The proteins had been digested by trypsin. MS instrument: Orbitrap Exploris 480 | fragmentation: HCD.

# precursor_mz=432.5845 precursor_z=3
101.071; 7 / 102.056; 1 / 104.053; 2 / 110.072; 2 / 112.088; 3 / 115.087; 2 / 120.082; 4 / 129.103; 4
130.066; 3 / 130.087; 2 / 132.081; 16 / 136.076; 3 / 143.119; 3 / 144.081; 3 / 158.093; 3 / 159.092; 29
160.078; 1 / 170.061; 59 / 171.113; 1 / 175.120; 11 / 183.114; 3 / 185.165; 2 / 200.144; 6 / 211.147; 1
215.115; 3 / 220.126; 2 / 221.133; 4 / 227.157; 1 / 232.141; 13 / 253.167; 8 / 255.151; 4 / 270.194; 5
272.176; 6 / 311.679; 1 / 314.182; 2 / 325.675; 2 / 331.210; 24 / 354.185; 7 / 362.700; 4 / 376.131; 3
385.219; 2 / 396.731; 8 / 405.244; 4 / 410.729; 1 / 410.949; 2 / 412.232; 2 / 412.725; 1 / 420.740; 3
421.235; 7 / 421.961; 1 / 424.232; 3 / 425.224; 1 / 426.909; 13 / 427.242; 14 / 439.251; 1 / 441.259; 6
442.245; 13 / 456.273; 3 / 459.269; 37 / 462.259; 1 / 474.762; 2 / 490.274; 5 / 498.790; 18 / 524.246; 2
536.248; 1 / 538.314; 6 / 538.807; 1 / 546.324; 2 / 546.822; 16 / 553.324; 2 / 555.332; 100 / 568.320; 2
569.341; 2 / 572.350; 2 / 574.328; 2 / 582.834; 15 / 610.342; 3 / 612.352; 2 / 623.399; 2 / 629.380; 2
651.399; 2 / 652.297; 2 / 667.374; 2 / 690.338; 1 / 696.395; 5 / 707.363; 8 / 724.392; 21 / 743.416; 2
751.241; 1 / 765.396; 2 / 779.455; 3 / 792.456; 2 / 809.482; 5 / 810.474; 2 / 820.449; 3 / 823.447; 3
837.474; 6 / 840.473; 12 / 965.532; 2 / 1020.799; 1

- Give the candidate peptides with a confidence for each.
  WLRPNGLQVGR (99%)

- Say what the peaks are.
  y1 at 175.120 | y2 at 232.141 | y3 at 331.210 | y4 at 459.269 | y5 at 572.350 | y6 at 629.380 | y7 at 743.416 | y8 at 840.473 | y8++ at 420.740 | y9++ at 498.790 | y10++ at 555.332 | b3 at 456.273 | b4 at 553.324 | b5 at 667.374 | b6 at 724.392 | b6++ at 362.700 | b7 at 837.474 | b8 at 965.532 | y1-NH3 at 158.093 | y2-NH3 at 215.115 | y3-NH3 at 314.182 | y4-H2O at 441.259 | y4-NH3 at 442.245 | y6-NH3 at 612.352 | y8-NH3 at 823.447 | y8-NH3++ at 412.232 | y9-NH3++ at 490.274 | y10-NH3++ at 546.822 | b3-NH3 at 439.251 | b3-NH3++ at 220.126 | b5-NH3++ at 325.675 | b6-NH3 at 707.363 | b6-NH3++ at 354.185 | b7-NH3 at 820.449 | b7-NH3++ at 410.729 | b8-NH3++ at 474.762 | a2 at 272.176 | a6 at 696.395 | a7 at 809.482 | prec-NH3+++ at 426.909 | internal-GL-CO at 143.119 | internal-GL at 171.113 | internal-LR at 270.194 | internal-RPNG at 425.224 | imm(Q) at 101.071 | imm(R-NH3) at 112.088 | imm(W) at 159.092 | prec-NH3+++ 13C at 427.242

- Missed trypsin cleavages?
  No missed cleavages.

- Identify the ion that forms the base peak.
  For m/z 555.332, the assignment is y10++: the last 10 residues (LRPNGLQVGR), charge 2+.

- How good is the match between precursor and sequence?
  With a calculated m/z of 432.5826, the error comes to +4.5 ppm.

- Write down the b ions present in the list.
  b3, b4, b5, b6, b7 and b8.